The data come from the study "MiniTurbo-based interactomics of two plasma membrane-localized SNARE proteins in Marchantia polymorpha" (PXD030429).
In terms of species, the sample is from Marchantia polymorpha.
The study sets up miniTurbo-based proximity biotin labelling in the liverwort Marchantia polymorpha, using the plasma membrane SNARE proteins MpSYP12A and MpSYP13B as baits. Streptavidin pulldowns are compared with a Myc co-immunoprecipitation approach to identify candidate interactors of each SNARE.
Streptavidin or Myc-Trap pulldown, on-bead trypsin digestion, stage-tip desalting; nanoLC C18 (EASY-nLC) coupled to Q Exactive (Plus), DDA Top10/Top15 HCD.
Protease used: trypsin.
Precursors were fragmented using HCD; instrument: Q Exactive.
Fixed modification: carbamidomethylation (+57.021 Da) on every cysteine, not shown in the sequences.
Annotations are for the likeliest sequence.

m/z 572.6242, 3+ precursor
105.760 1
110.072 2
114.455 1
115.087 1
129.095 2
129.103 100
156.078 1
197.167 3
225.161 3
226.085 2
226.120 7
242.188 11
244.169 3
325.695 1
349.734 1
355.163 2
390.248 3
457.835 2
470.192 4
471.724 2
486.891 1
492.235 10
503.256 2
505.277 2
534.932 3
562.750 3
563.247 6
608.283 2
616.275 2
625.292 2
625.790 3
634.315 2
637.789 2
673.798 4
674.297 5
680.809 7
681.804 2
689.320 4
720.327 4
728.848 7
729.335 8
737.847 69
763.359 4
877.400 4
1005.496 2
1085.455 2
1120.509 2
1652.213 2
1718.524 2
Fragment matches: y3 390.248 | y4 505.277 | y5 634.315 | y6 763.359 | y7 877.400 | y8 1005.496 | y8^2 503.256 | y10^2 625.292 | y11^2 689.320 | y12^2 737.847 | y12^3 492.235 | y13^3 534.932 | b2 242.188 | y1-H2O 129.103 | y10-H2O^2 616.275 | y11-NH3^2 680.809 | y12-H2O^2 728.848 | y12-NH3^2 729.335 | b2-NH3 225.161 | int(PQ) 226.120 | int(PQE) 355.163 | int(PQED) 470.192
Best hit: LKPQEDKNEEDRSK (very strong, 99%)
Modifications: none
Theoretical neutral mass: 1714.8486 Da
Precursor mass error: +1.3 ppm
Share of listed intensity explained: 81%
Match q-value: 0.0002
Protein: AAA+ ATPase domain-containing protein (AXG93_1952s1040, A0A176WL91)
Position in protein: 89-102
Organism: Marchantia polymorpha
Precursor neutral mass: 1714.851 Da
Residues the ladder does not order: E5-D6, R12-K14